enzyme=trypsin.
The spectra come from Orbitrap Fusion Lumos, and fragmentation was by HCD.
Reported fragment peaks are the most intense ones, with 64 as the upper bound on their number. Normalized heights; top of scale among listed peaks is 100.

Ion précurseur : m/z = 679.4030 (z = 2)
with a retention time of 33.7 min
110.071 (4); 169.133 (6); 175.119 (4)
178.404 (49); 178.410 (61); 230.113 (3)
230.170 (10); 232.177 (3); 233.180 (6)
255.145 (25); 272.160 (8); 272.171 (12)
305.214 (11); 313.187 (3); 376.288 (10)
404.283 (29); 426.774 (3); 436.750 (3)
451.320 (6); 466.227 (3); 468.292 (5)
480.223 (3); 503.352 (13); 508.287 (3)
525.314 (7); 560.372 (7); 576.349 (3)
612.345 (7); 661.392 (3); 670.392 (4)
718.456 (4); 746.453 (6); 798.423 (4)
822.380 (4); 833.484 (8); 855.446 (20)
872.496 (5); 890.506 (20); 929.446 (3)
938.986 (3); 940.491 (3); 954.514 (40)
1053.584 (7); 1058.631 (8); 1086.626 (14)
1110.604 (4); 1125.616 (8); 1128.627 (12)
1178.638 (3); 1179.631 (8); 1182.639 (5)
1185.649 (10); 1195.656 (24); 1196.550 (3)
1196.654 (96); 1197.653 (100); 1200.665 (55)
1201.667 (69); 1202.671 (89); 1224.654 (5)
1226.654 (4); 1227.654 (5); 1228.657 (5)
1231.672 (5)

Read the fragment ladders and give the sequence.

Charge 2+ and m/z 679.4030 put the neutral mass of the precursor at 1356.791 Da.

Beginning at water plus a proton (19.018), read the y ions from the C-terminus:
y1 175.119: +156.101 = R
y2 272.171: +97.052 = P
y4 468.292: +196.121 = possibly P + V (order not shown)
y5 525.314: +57.022 = G
y6 612.345: +87.031 = S
y7 798.423: +186.078 = W
y8 855.446: +57.023 = G
y9 954.514: +99.068 = V
Last y -> MH+ (whole peptide): 403.28 = V with the terminal +304.21

b series, N-terminal residue first, counted from a proton (1.007):
b1 404.283: +403.276 = V with the terminal +304.21
b2 503.352: +99.069 = V
b3 560.372: +57.020 = G
b4 746.453: +186.081 = W
b5 833.484: +87.031 = S
b6 890.506: +57.022 = G
b8 1086.626: +196.120 = possibly P + V (order not shown)
Subtract the last b ion from the whole peptide (MH+, less water): 253.16 = possibly P + R (order not shown)

What the steps support is [TMTpro]-VVGWSG(196.120 Da)PR; they leave the rest open.

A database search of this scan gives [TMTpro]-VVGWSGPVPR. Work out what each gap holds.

PV weighs 196.121, for the gap of 196.120.
The whole peptide comes to 1356.784 Da, against 1356.791 measured.

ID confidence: firm
Explained peaks: y1+ = 175.119, y2-NH3+ = 255.145, y2+ = 272.171, tag ion = 305.214, a1+ = 376.288, b1+ = 404.283, y4+ = 468.292, b2+ = 503.352, y5-NH3+ = 508.287, y5+ = 525.314, b3+ = 560.372, y6+ = 612.345, precursor-H2O++ = 670.392, a4+ = 718.456, b4+ = 746.453, y7+ = 798.423, b5+ = 833.484, y8+ = 855.446, b6-H2O+ = 872.496, b6+ = 890.506, y9+ = 954.514, a8+ = 1058.631, b8+ = 1086.626